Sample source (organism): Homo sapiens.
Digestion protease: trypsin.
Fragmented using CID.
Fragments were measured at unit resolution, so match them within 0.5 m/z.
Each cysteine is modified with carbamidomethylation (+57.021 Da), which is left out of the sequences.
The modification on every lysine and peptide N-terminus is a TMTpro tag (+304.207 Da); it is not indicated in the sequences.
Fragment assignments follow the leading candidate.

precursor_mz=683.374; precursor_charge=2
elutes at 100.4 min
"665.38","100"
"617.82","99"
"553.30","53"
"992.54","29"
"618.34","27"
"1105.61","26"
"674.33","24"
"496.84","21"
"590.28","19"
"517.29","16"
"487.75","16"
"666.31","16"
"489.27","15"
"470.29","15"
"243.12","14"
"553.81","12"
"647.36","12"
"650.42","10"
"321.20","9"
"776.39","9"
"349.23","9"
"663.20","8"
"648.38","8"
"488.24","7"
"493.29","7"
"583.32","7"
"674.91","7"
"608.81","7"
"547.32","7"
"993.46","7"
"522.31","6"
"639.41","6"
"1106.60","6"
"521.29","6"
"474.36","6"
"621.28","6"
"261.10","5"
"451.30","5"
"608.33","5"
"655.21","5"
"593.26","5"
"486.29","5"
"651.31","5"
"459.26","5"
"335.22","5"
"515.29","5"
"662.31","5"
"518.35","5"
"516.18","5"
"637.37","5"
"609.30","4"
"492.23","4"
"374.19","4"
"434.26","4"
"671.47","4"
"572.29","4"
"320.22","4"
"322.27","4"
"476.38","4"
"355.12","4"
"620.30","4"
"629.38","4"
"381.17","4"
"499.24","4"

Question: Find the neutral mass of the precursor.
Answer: Result 1364.733 Da; calc: (m/z − 1.00728) × 2.

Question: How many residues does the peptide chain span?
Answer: Peptide length = 9 residues.

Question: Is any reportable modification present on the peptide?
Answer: Nope.

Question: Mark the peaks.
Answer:
243.12 y(2)-H2O
261.10 y(2)
374.19 y(3)
434.26 b(1)
547.32 b(2)
572.29 y(5)-H2O
590.28 y(5)
620.30 a(3)
648.38 b(3)
674.33 prec-H2O++
776.39 b(4)
992.54 b(6)
993.46 b(6) M+1
1105.61 b(7)
1106.60 b(7) M+1

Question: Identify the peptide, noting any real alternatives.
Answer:
1. ELTQSELEL [near certain, 99%]

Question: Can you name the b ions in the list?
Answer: b1, b2, b3, b4, b6 and b7.

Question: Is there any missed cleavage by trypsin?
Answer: There are none.

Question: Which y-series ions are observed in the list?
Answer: y2, y3 and y5.